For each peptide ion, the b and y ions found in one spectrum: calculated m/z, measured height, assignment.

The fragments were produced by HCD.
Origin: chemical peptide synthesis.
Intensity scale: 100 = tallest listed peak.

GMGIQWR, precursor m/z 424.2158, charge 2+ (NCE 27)
1. 175.119/5% y1
2. 189.069/11% b2
3. 246.091/8% b3
4. 301.674/1% y4^2
5. 330.185/1% y5^2
6. 359.175/1% b4
7. 361.198/9% y2
8. 395.705/2% y6^2
9. 489.257/33% y3
10. 602.341/7% y4
11. 659.362/100% y5

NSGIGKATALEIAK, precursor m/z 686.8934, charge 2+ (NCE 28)
1. 147.113/100% y1
2. 218.150/74% y2
3. 259.104/29% b3
4. 331.234/28% y3
5. 372.188/20% b4
6. 501.303/22% y10^2
7. 521.780/21% b11^2
8. 557.304/21% b6
9. 586.356/17% y12^2
10. 800.426/20% b9
11. 816.483/45% y8
12. 944.578/22% y9
13. 1001.599/91% y10
14. 1042.553/61% b11
15. 1155.637/33% b12
16. 1226.674/22% b13

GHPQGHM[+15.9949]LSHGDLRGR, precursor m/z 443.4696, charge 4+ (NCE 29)
1. 195.088/62% b2
2. 251.166/66% y4^2
3. 405.720/5% y7^2
4. 449.236/7% y8^2
5. 477.220/4% b5
6. 493.913/4% y13^3
7. 505.778/11% y9^2
8. 526.264/100% y14^3
9. 532.920/4% b15^3
10. 579.296/6% y10^2
11. 635.773/10% b12^2
12. 676.336/15% y12^2
13. 740.365/6% y13^2

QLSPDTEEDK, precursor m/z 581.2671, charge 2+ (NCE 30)
1. 147.113/11% y1
2. 242.150/24% b2
3. 262.140/22% y2
4. 329.182/12% b3
5. 391.182/11% y3
6. 417.180/100% y7^2
7. 460.696/27% y8^2
8. 520.225/9% y4
9. 621.273/33% y5
10. 736.300/27% y6
11. 833.352/92% y7
12. 920.384/93% y8
13. 1015.421/3% b9
14. 1033.468/6% y9

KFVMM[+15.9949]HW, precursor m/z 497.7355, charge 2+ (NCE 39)
1. 205.097/14% y1
2. 276.171/7% b2
3. 342.156/100% y2
4. 375.239/6% b3
5. 489.191/9% y3
6. 506.280/4% b4
7. 620.232/9% y4
8. 653.315/3% b5
9. 719.300/9% y5
10. 790.374/2% b6
11. 866.369/7% y6

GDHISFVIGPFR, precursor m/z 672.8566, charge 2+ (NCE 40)
1. 173.056/1% b2
2. 175.119/22% y1
3. 310.115/100% b3
4. 322.187/2% y2
5. 419.240/5% y3
6. 423.199/7% b4
7. 476.262/16% y4
8. 510.231/4% b5
9. 589.346/11% y5
10. 657.299/2% b6
11. 688.414/10% y6
12. 756.367/2% b7
13. 835.482/14% y7
14. 922.515/63% y8
15. 1035.599/19% y9

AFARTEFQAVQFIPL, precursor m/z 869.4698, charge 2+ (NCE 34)
1. 132.102/2% y1
2. 219.113/4% b2
3. 229.155/100% y2
4. 342.239/3% y3
5. 412.208/2% b7^2
6. 446.251/3% b4
7. 476.238/21% b8^2
8. 511.756/33% b9^2
9. 547.299/3% b5
10. 561.291/5% b10^2
11. 625.320/4% b11^2
12. 676.341/6% b6
13. 698.854/9% b12^2
14. 823.410/7% b7
15. 951.468/17% b8
16. 1022.505/38% b9
17. 1121.574/27% b10
18. 1249.632/20% b11
19. 1396.701/21% b12
20. 1509.785/18% b13

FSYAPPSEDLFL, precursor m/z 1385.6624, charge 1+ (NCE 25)
1. 235.108/1% b2
2. 398.171/1% b3
3. 469.208/1% b4
4. 566.261/1% b5
5. 663.314/1% b6
6. 750.346/2% b7
7. 820.409/2% y7
8. 879.388/5% b8
9. 917.461/100% y8
10. 988.499/8% y9
11. 994.415/2% b9
12. 1107.499/10% b10
13. 1151.562/1% y10
14. 1254.568/9% b11

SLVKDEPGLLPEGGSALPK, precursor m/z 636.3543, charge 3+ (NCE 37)
1. 147.113/12% y1
2. 201.123/25% b2
3. 244.166/100% y2
4. 272.160/3% b5^2
5. 300.192/7% b3
6. 357.250/12% y3
7. 385.208/2% b7^2
8. 413.719/3% b8^2
9. 428.232/76% y9^2
10. 428.287/6% y4
11. 484.774/2% y10^2
12. 515.319/3% y5
13. 543.314/13% b5
14. 572.340/5% y6
15. 629.362/44% y7
16. 672.356/19% b6
17. 758.404/31% y8
18. 769.409/1% b7
19. 826.430/41% b8
20. 855.457/75% y9
21. 939.515/34% b9
22. 968.541/2% y10
23. 1052.599/5% b10

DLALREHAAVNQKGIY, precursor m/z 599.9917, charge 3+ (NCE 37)
1. 182.081/43% y1
2. 229.118/52% b2
3. 295.165/9% y2
4. 300.155/20% b3
5. 304.674/2% y5^2
6. 418.225/100% b7^2
7. 453.743/81% b8^2
8. 480.282/24% y4
9. 482.267/4% y9^2
10. 489.262/70% b9^2
11. 538.796/19% b10^2
12. 569.341/12% b5
13. 595.817/24% b11^2
14. 608.340/8% y5
15. 659.847/20% b12^2
16. 698.383/38% b6
17. 722.383/10% y6
18. 723.894/3% b13^2
19. 752.405/23% b14^2
20. 785.428/3% y14^2
21. 821.452/6% y7
22. 835.442/27% b7
23. 892.489/4% y8
24. 906.479/10% b8
25. 963.526/5% y9
26. 977.516/13% b9
27. 1076.585/11% b10
28. 1190.628/8% b11
29. 1318.686/2% b12

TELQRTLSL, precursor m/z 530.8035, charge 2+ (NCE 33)
1. 132.102/15% y1
2. 219.134/36% y2
3. 231.098/61% b2
4. 314.674/1% b5^2
5. 332.218/1% y3
6. 344.182/4% b3
7. 365.198/4% b6^2
8. 415.758/2% y7^2
9. 421.740/1% b7^2
10. 433.266/1% y4
11. 465.256/1% b8^2
12. 472.240/1% b4
13. 589.367/17% y5
14. 628.341/7% b5
15. 717.425/45% y6
16. 729.389/14% b6
17. 830.509/100% y7
18. 842.473/21% b7
19. 929.505/8% b8
20. 959.552/8% y8

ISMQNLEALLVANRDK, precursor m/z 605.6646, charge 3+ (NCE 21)
1. 147.113/1% y1
2. 201.123/29% b2
3. 460.222/2% b4
4. 500.301/1% y9^2
5. 532.284/1% y4
6. 564.822/6% y10^2
7. 603.321/3% y5
8. 621.364/6% y11^2
9. 678.386/22% y12^2
10. 742.415/34% y13^2
11. 807.935/86% y14^2
12. 851.451/100% y15^2
13. 887.429/1% b8

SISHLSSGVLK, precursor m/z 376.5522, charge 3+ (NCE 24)
1. 147.113/10% y1
2. 180.136/1% y3^2
3. 201.123/9% b2
4. 208.647/1% y4^2
5. 213.111/1% b4^2
6. 252.163/1% y5^2
7. 260.197/9% y2
8. 269.653/1% b5^2
9. 288.155/1% b3
10. 295.679/1% y6^2
11. 313.169/1% b6^2
12. 352.221/1% y7^2
13. 359.265/1% y3
14. 416.287/4% y4
15. 420.751/20% y8^2
16. 425.214/5% b4
17. 464.267/100% y9^2
18. 503.319/6% y5
19. 520.809/11% y10^2
20. 538.298/1% b5
21. 590.351/21% y6
22. 625.330/1% b6
23. 703.435/31% y7
24. 769.384/1% b8
25. 840.494/1% y8
26. 868.452/1% b9
27. 927.526/1% y9